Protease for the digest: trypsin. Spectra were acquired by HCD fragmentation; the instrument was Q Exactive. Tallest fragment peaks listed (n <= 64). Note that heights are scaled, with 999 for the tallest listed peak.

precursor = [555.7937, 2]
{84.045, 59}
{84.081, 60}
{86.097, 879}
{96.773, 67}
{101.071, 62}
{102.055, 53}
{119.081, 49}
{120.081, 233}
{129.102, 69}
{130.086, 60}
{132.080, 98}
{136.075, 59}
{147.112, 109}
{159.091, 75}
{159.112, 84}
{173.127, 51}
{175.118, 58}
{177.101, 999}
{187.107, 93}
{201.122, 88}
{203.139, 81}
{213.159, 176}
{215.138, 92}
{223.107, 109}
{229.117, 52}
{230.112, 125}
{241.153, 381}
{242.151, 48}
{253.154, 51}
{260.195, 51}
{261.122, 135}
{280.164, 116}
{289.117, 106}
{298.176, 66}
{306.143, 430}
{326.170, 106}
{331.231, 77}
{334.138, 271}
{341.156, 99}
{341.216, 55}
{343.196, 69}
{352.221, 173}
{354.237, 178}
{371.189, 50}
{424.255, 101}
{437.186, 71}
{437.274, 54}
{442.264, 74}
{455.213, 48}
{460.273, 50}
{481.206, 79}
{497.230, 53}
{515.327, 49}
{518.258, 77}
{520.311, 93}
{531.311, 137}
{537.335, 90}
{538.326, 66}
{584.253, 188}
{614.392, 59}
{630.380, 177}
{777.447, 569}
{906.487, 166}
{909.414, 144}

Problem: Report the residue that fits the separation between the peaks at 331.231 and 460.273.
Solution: The gap is 129.042, which matches glutamate (E), residue mass 129.043.

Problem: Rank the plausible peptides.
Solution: (+57.02)-FEFVAEAIK
Match probability: 0.85

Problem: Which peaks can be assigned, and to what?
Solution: 177.101 = a1 | 86.097 = imm L/I | 777.447 = y7 | 306.143 = a2 | 334.138 = b2 | 120.081 = imm F | 630.380 = y6 | 906.487 = y8 | 531.311 = y5 | 147.112 = y1 | 481.206 = b3 | 331.231 = y3 | 442.264 = y4-18 | 129.102 = y1-18 | 130.086 = y1-17 | 84.081 = imm K-17 | 84.045 = imm E-18 | 102.055 = imm E | 260.195 = y2 | 371.189 = VAEA internal | 460.273 = y4

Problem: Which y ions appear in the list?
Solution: y1, y2, y3, y4, y5, y6, y7 and y8.

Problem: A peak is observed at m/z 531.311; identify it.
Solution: The peak at m/z 531.311 comes from y5, that is, the last 5 residues (AEAIK), charge 1+.

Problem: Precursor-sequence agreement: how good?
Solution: Theory gives m/z 555.7951; the error is then -2.6 ppm.

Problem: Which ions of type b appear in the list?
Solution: b2 and b3.